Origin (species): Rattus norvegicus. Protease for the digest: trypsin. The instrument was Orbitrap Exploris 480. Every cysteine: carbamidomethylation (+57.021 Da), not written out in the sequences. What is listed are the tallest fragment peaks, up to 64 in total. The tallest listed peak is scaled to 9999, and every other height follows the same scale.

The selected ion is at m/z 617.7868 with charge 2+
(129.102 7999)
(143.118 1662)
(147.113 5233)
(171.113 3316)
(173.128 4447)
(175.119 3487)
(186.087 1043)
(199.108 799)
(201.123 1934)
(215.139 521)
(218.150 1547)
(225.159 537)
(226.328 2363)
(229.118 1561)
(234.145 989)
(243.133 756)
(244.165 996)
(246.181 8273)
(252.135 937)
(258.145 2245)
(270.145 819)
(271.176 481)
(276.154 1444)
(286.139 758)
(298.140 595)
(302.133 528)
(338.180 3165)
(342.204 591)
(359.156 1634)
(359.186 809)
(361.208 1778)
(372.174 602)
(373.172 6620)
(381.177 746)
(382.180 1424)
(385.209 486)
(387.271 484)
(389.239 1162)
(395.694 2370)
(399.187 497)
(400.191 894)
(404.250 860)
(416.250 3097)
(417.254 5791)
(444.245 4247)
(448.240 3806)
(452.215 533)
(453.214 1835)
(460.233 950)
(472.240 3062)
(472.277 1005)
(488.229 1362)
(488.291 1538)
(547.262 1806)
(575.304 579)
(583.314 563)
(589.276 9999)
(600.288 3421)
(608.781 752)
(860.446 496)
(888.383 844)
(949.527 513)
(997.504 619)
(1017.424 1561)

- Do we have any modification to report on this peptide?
  Modifications to report: none.

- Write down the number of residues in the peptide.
  It contains 10 residues.

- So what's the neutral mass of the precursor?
  The expression (m/z − 1.00728) × 2 evaluates to 1233.559 Da.

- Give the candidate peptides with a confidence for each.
  SLEDDNERTR
Probability: 99%

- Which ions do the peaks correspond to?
  173.128 -> a2 | 175.119 -> y1 | 338.180 -> y5++ | 395.694 -> y6++ | 201.123 -> b2 | 1017.424 -> y8-NH3 | 888.383 -> y7-NH3 | 608.781 -> p-H2O++